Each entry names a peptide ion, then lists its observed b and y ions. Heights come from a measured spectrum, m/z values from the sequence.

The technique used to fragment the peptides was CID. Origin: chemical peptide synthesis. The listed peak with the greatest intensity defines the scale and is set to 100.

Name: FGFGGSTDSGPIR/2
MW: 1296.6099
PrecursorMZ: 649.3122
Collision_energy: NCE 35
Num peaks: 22
205.0972 4 b2
352.1656 13 b3
385.2558 9 y3
409.1870 9 b4
442.2773 22 y4
466.2085 9 b5
473.7331 4 y10²⁺
529.3093 67 y5
547.2673 76 y11²⁺
553.2405 9 b6
575.7780 13 y12²⁺
644.3362 13 y6
745.3839 42 y7
769.3151 22 b8
832.4159 36 y8
856.3472 7 b9
889.4374 56 y9
913.3687 4 b10
946.4589 100 y10
1093.5272 9 y11
1123.5055 9 b12
1150.5487 9 y12

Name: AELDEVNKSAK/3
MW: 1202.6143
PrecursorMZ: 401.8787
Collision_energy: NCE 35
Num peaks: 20
147.1128 2 y1
201.0870 23 b2
218.1499 2 y2
274.1635 4 y5²⁺
305.1819 8 y3
314.1711 3 b3
323.6978 6 y6²⁺
388.2191 4 y7²⁺
429.1980 2 b4
445.7325 13 y8²⁺
450.2271 1 b8²⁺
493.7431 4 b9²⁺
502.2746 100 y9²⁺
529.2617 1 b10²⁺
547.3198 11 y5
558.2406 12 b5
566.7958 6 y10²⁺
646.3882 2 y6
657.3090 2 b6
775.4308 2 y7

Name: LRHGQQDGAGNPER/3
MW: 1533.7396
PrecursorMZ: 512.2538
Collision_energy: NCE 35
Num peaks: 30
175.1190 5 y1
204.1293 3 b3²⁺
258.1323 2 y4²⁺
270.1924 10 b2
296.6693 8 b5²⁺
304.1616 3 y2
360.6986 27 b6²⁺
401.2143 32 y3
407.2514 16 b3
408.1858 8 y8²⁺
418.2121 100 b7²⁺
446.7228 29 b8²⁺
464.2728 17 b4
472.2150 6 y9²⁺
482.2414 92 b9²⁺
536.2443 2 y10²⁺
564.7551 6 y11²⁺
567.7736 25 b11²⁺
572.2787 49 y5
592.3314 29 b5
616.3000 13 b12²⁺
633.2845 40 y12²⁺
643.3158 27 y6
680.8213 19 b13²⁺
700.3373 46 y7
711.3351 5 y13²⁺
720.3900 6 b6
815.3642 16 y8
835.4169 3 b7
943.4228 6 y9